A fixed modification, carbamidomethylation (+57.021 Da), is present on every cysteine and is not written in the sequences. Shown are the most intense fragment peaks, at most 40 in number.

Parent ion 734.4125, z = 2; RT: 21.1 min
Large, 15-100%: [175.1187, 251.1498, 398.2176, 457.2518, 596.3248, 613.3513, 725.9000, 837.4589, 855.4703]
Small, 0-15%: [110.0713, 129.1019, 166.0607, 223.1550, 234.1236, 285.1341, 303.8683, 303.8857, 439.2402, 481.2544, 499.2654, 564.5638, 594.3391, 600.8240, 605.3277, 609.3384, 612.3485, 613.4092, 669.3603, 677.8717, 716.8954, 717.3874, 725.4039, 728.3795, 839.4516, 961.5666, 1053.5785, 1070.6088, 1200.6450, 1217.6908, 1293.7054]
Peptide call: LHFTIKDPANRR
Estimated confidence: 99%
Mass error: -0.1 ppm
Matched intensity: 87%
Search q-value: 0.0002
Measured neutral mass: 1466.810 Da
Fragment ions: y_1 = 175.1187 | y_5 = 613.3513 | y_6 = 728.3795 | y_9 = 1070.6088 | y_10++ = 609.3384 | y_11++ = 677.8717 | b_2 = 251.1498 | b_3 = 398.2176 | b_4 = 499.2654 | b_5 = 612.3485 | b_7 = 855.4703 | b_11 = 1293.7054 | y_5-NH3 = 596.3248 | y_7-NH3 = 839.4516 | y_9-NH3 = 1053.5785 | y_10-NH3 = 1200.6450 | y_10-NH3++ = 600.8240 | y_11-NH3++ = 669.3603 | b_4-H2O = 481.2544 | b_5-H2O = 594.3391 | b_7-H2O = 837.4589 | a_2 = 223.1550 | precursor-H2O++ = 725.4039 | precursor-NH3++ = 725.9000 | int(HF) = 285.1341 | int(PANR) = 439.2402 | H immonium = 110.0713

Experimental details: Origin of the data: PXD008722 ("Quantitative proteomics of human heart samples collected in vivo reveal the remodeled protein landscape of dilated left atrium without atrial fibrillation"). The specimen is from Homo sapiens. Sample conditions: material: right atrium biopsy; clinical group: mitral valve regurgitation; fraction: 5. enzyme=trypsin. The fragmentation method was HCD, and the measurements were made on Q Exactive.